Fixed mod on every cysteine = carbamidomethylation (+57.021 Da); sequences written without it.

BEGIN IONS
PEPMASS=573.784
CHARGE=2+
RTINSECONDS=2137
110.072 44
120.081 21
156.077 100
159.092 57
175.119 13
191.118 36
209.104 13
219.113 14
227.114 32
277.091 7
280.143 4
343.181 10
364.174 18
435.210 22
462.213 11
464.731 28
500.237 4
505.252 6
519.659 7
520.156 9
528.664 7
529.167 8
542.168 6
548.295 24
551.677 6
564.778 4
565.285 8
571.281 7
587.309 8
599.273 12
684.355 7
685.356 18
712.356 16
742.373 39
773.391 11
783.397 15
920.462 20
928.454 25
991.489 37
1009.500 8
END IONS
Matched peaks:
156.077	y(1)
159.092	immonium W
110.072	immonium H
742.373	y(7)
991.489	b(9)
191.118	a(2)
227.114	y(2)
464.731	y(8)++
928.454	y(8)
548.295	y(5)
435.210	y(4)
120.081	immonium F
920.462	b(8)
364.174	y(3)
685.356	y(6)
712.356	b(6)
783.397	b(7)
219.113	b(2)
209.104	y(2)-H2O
599.273	b(5)
462.213	b(4)
343.181	y(6)++
571.281	a(5)
280.143	int. AHA
564.778	precursor-H2O++
Candidates, best first:
1) AFWGHLAHAH | 99%
Elemental formula: C55H71N17O11
Intensity explained: 85%
Bond coverage: 8 of 9
Protein match: Carbohydrate sulfotransferase 15 (CHST15, Q7LFX5)
Taxon: Homo sapiens
Neutral mass: 1145.553 Da
Order not shown by the fragments: A1-F2

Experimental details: In terms of species, the sample is from Homo sapiens. Acquired with HCD fragmentation.